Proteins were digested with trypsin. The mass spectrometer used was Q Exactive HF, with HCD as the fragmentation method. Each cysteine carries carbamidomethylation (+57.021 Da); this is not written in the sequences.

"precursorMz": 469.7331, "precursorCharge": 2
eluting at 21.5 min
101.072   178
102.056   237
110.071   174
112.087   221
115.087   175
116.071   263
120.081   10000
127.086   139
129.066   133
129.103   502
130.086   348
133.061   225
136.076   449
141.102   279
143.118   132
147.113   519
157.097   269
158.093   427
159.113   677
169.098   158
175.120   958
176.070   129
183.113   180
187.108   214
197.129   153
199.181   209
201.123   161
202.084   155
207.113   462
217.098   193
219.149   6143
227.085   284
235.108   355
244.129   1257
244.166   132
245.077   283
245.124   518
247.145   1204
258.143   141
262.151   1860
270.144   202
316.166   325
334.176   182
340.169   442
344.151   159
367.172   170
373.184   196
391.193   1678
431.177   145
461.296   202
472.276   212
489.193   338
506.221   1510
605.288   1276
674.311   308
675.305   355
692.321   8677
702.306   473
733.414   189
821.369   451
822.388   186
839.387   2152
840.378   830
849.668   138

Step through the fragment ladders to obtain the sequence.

Taking the precursor at m/z 469.7331 with its charge of 2+, we get a neutral mass of 937.452 Da.

We read the y series from the C-terminus, starting from water plus a proton (19.018):
y1 175.120: +156.102 = R
y2 262.151: +87.031 = S
y3 391.193: +129.042 = E
y4 506.221: +115.028 = D
y5 605.288: +99.067 = V
y6 692.321: +87.033 = S
y7 839.387: +147.066 = F
MH+ - last y ion: 99.07 = V

From a start of one proton (1.007), the b ions read from the N-terminal end:
b2 247.145: +246.138 = a gap that may be F + V (this step gives no order)
b3 334.176: +87.031 = S

It matches VFSVDESR, which is 937.451 Da by calculation.

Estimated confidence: 99%
Fragment annotation: 102.056 immonium E; 112.087 immonium R-NH3; 120.081 immonium F; 158.093 y1-NH3; 159.113 int. SV-CO; 169.098 int. SV-H2O; 175.120 y1; 187.108 int. SV; 207.113 int. FS-CO; 217.098 int. FS-H2O; 219.149 a2; 235.108 int. FS; 245.077 int. DE; 245.124 y2-NH3; 247.145 b2; 262.151 y2; 316.166 b3-H2O; 334.176 b3; 373.184 y3-H2O; 391.193 y3; 431.177 int. SVDE; 489.193 y4-NH3; 506.221 y4; 605.288 y5; 674.311 y6-H2O; 692.321 y6; 839.387 y7